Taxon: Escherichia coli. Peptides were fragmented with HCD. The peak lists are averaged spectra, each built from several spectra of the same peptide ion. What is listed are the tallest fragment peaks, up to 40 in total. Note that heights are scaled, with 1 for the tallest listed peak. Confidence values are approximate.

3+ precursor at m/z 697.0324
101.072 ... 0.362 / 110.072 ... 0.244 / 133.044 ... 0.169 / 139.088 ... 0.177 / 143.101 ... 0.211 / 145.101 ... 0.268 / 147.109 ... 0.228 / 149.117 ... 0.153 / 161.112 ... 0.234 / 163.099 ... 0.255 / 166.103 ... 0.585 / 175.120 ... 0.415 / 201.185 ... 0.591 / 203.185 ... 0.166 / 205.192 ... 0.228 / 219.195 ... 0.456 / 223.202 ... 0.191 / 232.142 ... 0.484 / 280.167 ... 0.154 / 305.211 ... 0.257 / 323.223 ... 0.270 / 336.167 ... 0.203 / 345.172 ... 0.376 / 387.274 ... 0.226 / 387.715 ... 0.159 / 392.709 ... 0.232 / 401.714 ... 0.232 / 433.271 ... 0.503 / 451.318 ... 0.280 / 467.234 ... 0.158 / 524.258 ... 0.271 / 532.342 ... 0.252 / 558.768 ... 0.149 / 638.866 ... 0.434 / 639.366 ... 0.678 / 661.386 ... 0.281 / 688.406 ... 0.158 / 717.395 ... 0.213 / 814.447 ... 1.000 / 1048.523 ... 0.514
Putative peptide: [iTRAQ8plex]-QVEGTGGDVQPSQDLVR [0.99]
Modifications: an iTRAQ 8-plex tag on the N-terminus | Molecular formula: C80[13C]7H145N26[15N]O32 | Monoisotopic mass: 2088.0754 Da | From protein: Chaperone protein ClpB (clpB, P63284) | Location: 73-89
Annotation:
- 101.072: immonium Q
- 175.120: y1
- 305.211: whole tag
- 387.274: y3
- 433.271: b1
- 532.342: b2
- 661.386: b3
- 717.395: y6
- 814.447: y7
- 1048.523: b8